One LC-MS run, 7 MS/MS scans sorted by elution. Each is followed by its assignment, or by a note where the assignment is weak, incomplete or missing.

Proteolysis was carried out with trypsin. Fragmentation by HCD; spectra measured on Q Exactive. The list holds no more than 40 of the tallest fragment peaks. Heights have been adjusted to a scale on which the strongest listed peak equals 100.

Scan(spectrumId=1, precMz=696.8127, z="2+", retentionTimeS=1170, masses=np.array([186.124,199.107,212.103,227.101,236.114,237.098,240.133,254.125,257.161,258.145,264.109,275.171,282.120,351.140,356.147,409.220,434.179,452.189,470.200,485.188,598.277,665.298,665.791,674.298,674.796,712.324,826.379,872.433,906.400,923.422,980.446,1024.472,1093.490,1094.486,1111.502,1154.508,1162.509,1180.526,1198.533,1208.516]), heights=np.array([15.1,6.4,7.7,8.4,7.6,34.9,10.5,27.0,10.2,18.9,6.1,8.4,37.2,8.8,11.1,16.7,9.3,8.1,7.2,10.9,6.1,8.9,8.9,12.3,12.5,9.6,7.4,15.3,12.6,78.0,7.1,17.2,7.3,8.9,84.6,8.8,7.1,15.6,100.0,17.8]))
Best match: H[Carbamidomethyl]SSTPNSSEFSR
Estimated probability: 60%
Alternative assignments: [Carbamidomethyl]-HSSTPNSSEFSR - 25%
The site of the modification is ambiguous.
Interpreted peaks under the best match: 1198.533 y11, 1111.502 y10, 923.422 y8, 282.120 b2, 254.125 a2, 1024.472 y9, 409.220 y3, 1180.526 y11-H2O, 906.400 y8-NH3, 712.324 y6, 1094.486 y10-H2O isotope, 351.140 b3-H2O, 452.189 b4-H2O, 212.103 int(PN), 1093.490 y10-H2O, 470.200 b4, 199.107 int(TP), 264.109 b2-H2O

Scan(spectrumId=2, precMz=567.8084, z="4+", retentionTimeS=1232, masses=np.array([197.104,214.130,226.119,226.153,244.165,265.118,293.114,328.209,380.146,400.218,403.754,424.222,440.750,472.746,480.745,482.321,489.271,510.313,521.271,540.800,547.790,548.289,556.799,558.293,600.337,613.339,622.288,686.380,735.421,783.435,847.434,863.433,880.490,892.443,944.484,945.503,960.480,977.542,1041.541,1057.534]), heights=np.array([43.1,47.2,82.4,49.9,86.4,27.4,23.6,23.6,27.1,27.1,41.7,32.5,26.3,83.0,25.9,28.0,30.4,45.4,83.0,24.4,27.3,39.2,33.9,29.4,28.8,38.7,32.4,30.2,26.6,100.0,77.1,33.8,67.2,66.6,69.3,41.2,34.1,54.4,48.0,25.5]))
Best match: not identified

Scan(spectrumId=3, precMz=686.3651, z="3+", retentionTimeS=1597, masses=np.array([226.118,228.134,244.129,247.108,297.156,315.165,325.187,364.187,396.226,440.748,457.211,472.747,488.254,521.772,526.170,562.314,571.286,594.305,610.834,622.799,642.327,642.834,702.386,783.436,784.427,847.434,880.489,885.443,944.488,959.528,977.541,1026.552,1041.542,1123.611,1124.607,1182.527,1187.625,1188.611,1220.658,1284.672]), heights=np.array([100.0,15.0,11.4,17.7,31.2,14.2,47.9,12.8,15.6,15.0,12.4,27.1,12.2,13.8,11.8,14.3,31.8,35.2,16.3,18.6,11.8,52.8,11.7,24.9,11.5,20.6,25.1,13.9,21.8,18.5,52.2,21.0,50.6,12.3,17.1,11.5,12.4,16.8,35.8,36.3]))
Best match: APQVYTIPPPKEQM[Oxidation]AKDK
Estimated probability: 40%
Interpreted peaks: 642.834 y11++, 325.187 int(PQV), 1284.672 y11, 1220.658 y11-CH4SO, 594.305 y10++, 297.156 b3, 1124.607 y10-CH4SO isotope, 610.834 y11-CH4SO++, 396.226 b4, 562.314 y10-CH4SO++, 315.165 int(AKD), 364.187 int(VYT), 1187.625 y10, 1123.611 y10-CH4SO, 488.254 y8-H2O++, 642.327 b6-H2O, 702.386 int(PQVYTI), 244.129 y2-H2O

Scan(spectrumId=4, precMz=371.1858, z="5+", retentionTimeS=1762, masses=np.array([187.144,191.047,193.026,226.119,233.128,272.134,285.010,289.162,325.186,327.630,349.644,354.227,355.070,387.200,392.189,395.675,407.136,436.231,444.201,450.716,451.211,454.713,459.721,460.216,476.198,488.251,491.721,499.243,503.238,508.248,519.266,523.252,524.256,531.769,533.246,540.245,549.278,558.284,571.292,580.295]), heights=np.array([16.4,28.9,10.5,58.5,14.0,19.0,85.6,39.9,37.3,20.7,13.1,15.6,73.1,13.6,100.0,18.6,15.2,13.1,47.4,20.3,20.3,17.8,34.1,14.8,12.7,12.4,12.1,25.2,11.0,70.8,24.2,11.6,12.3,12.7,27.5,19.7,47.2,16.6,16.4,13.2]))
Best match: APQVYTIPPPKEQM[Oxidation]AK + a calcium ion in place of two protons (+37.947 Da) (site open)
Estimated probability: 25%
Interpreted peaks: 508.248 y9-CH4SO++, 459.721 y8-CH4SO++, 540.245 y9++, 491.721 y8++

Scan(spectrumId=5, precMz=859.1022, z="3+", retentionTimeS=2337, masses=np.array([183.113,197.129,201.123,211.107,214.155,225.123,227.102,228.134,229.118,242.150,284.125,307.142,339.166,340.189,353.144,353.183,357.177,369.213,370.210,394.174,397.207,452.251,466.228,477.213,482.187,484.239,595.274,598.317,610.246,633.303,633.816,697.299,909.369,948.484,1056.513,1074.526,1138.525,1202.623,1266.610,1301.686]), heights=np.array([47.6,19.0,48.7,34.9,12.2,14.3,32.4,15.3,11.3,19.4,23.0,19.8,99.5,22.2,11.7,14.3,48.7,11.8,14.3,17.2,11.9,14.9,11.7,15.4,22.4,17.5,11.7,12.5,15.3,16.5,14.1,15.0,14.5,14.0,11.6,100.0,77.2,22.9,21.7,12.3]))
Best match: EVQLQESGPELVKPGASVK[Carboxymethyl]M[Oxidation]SC[Carbamidomethyl]K
Estimated probability: 25%
Alternative assignments: EVQLQESGPELVKP[Oxidation]GASVK[Carboxymethyl]MSC[Carbamidomethyl]K - 15%
The site of the modification is ambiguous.
Interpreted peaks under the best match: 1074.526 y10-CH4SO, 339.166 b3-H2O, 1138.525 y10, 201.123 a2, 357.177 b3, 211.107 b2-H2O, 227.102 int(PE), 284.125 int(GPE), 1202.623 y11-CH4SO, 1266.610 y11, 307.142 y2, 242.150 int(QL), 394.174 y3, 477.213 y4-CH4SO, 228.134 int(VQ), 452.251 b4-H2O, 370.210 int(QLQ), 633.816 y11++, 598.317 b5, 1301.686 y12-CH4SO, 214.155 int(QL-CO), 397.207 int(GPEL), 229.118 b2

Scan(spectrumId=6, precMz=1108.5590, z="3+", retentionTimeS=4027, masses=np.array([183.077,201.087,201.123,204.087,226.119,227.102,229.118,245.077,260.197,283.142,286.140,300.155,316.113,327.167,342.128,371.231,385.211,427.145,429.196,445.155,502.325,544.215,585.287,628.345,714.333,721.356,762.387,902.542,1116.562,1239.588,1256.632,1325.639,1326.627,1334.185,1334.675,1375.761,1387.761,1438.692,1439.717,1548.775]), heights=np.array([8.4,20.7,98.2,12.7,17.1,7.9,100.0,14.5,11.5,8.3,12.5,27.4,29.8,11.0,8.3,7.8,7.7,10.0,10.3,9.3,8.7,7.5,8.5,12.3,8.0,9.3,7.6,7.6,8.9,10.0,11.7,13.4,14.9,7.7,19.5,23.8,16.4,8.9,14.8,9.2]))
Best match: VEAEDLGVYFC[Carbamidomethyl]SQSTHVPPTFGGGTK[Carbamidomethyl]LEIK
Estimated probability: 20%
Alternative assignments: VEAEDLGVYFC[Carbamidomethyl]SQSTH[Carbamidomethyl]VPPTFGGGTKLEIK - 15%
The site of the modification is ambiguous.
Interpreted peaks under the best match: 229.118 b2, 201.123 a2, 316.113 int(AED), 300.155 b3, 201.087 int(EA), 1439.717 y26-NH3++, 245.077 int(ED), 1325.639 y24-NH3++, 286.140 int(DLG), 260.197 y2, 429.196 b4, 445.155 int(EAED), 502.325 y4, 183.077 int(EA-H2O), 714.333 b7, 371.231 y3-H2O, 385.211 int(DLGV), 1334.185 y24++, 902.542 y8, 544.215 b5

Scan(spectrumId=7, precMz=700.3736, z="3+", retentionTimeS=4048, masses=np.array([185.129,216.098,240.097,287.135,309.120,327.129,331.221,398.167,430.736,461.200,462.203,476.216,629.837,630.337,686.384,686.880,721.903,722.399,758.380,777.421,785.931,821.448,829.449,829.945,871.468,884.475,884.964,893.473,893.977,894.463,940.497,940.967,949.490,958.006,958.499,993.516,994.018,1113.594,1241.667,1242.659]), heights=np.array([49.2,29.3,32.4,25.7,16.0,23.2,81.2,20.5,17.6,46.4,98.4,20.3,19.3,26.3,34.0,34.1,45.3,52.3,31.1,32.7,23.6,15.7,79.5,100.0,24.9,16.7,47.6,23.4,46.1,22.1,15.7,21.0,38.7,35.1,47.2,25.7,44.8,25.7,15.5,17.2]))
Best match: LAQQ[Deamidated]SQALQELISELDRR
Estimated probability: 60%
Alternative assignments: LAQ[Deamidated]QSQALQELISELDRR - 35%
The site of the modification is ambiguous.
Interpreted peaks under the best match: 829.945 y14++ isotope, 331.221 y2, 829.449 y14++, 722.399 y12++ isotope, 185.129 b2, 884.964 y15-H2O++, 893.977 y15++, 721.903 y12++, 994.018 y17++ isotope, 949.490 y16-NH3++, 958.006 y16++, 686.880 y11++ isotope, 686.384 y11++, 777.421 y13-NH3++, 758.380 y6-NH3, 216.098 int(SQ), 630.337 y10++ isotope, 993.516 y17++, 287.135 int(SQA), 1113.594 y9-NH3, 871.468 y7-NH3, 785.931 y13++, 629.837 y10++